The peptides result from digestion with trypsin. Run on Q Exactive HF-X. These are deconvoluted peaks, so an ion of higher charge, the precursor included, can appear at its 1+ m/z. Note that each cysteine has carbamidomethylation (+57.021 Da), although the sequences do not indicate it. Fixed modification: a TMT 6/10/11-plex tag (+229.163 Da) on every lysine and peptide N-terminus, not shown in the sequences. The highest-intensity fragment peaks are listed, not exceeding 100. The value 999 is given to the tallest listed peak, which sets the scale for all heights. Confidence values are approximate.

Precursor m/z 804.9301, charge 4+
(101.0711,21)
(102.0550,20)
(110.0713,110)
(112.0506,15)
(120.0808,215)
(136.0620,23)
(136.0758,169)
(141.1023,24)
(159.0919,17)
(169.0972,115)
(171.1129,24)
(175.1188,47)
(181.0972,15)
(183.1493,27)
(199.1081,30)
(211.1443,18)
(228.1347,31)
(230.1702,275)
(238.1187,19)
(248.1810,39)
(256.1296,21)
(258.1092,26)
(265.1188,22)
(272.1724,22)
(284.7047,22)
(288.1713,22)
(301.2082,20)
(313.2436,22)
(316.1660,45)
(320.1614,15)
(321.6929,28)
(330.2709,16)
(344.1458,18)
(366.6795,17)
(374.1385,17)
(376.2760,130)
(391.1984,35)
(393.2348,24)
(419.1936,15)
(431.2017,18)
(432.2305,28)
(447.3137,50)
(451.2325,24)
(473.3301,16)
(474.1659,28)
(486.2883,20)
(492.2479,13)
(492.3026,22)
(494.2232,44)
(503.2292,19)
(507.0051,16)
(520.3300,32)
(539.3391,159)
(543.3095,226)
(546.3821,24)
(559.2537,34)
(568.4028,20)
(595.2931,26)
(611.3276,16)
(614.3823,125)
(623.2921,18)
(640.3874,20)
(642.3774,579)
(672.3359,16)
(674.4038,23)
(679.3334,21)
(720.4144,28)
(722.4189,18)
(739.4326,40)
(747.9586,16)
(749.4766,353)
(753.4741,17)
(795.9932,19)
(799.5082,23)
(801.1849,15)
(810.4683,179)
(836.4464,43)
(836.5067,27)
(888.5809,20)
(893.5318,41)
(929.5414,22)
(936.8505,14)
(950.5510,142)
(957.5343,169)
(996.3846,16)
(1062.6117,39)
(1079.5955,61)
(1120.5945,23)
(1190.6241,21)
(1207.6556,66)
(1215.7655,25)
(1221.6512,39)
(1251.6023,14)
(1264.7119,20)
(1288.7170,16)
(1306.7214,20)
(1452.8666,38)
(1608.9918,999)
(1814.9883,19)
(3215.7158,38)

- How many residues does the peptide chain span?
  Residue count: 28.

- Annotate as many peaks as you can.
  m/z 539.3391: y2
m/z 749.4766: y4
m/z 836.5067: y5
m/z 893.5318: y6
m/z 950.5510: y7
m/z 1079.5955: y8
m/z 1207.6556: y9
m/z 1306.7214: y10
m/z 301.2082: b1
m/z 486.2883: b4
m/z 543.3095: b5
m/z 642.3774: b6
m/z 739.4326: b7
m/z 810.4683: b8
m/z 957.5343: b9
m/z 1120.5945: b10
m/z 1221.6512: b11
m/z 1190.6241: y9-NH3
m/z 1288.7170: y10-H2O
m/z 614.3823: a6
m/z 929.5414: a9
m/z 141.1023: int. PA-CO
m/z 169.0972: int. PA
m/z 171.1129: int. TP-CO
m/z 181.0972: int. TP-H2O
m/z 183.1493: int. PI-CO
m/z 199.1081: int. TP
m/z 211.1443: int. PI
m/z 228.1347: int. VQ
m/z 238.1187: int. PTG-H2O
m/z 256.1296: int. PTG
m/z 258.1092: int. QE
m/z 265.1188: int. YT
m/z 316.1660: int. PAF
m/z 419.1936: int. PTGY
m/z 568.4028: int. PIK
m/z 101.0711: immonium Q
m/z 102.0550: immonium E
m/z 120.0808: immonium F
m/z 136.0758: immonium Y
m/z 230.1702: tag ion

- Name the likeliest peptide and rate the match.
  {"AGGAGVPAFYTPTGYGTLVQEGGSPIKY": "confident"}

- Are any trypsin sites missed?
  1, located after K27.

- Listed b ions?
  b1, b4, b5, b6, b7, b8, b9, b10 and b11.

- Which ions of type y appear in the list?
  y2, y4, y5, y6, y7, y8, y9 and y10.